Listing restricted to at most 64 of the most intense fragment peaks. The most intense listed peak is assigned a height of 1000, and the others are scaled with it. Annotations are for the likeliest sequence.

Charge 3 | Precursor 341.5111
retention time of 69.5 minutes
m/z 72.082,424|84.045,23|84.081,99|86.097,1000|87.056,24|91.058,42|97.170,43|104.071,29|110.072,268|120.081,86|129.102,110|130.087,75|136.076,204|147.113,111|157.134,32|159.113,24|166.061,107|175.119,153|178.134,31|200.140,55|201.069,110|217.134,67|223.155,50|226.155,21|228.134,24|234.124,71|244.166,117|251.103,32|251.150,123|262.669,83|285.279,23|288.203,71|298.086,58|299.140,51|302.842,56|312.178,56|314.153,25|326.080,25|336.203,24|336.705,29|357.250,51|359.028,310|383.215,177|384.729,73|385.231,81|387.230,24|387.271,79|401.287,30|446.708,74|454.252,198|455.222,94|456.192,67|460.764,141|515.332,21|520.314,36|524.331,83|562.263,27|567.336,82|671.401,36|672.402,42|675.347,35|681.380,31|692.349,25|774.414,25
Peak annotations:
| m/z | ion |
|---|---|
| 86.097 | immonium L/I |
| 110.072 | immonium H |
| 454.252 | y4 |
| 383.215 | y3 |
| 175.119 | y1 |
| 455.222 | y7++ |
| 567.336 | y5 |
| 446.708 | y7-NH3++ |
| 456.192 | b3 |
| 312.178 | y2 |
| 681.380 | y6 |
| 314.153 | a2 |
| 87.056 | immonium N |
Interpretation: IC(+125.05)NLAAHR - 99%
Molecular formula: C43H71N15O12S
Theoretical neutral mass: 1021.5127 Da
Mass error: -1.2 ppm
Explained intensity: 38%
Backbone bonds with an ion: 7 of 7
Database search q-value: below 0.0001
Source protein: Spectrin alpha chain (alpha-Spec, P13395)
Location: 1697-1704
Species: Drosophila melanogaster
Observed mass: 1021.511 Da

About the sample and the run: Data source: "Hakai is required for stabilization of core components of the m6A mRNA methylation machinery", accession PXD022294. The biological material was derived from Drosophila melanogaster. Sample conditions: strain: S2R+; material: cells; genotype: control knockdown (lacZ dsRNA). Digestion protease: trypsin. Measured on Q Exactive Plus (HCD).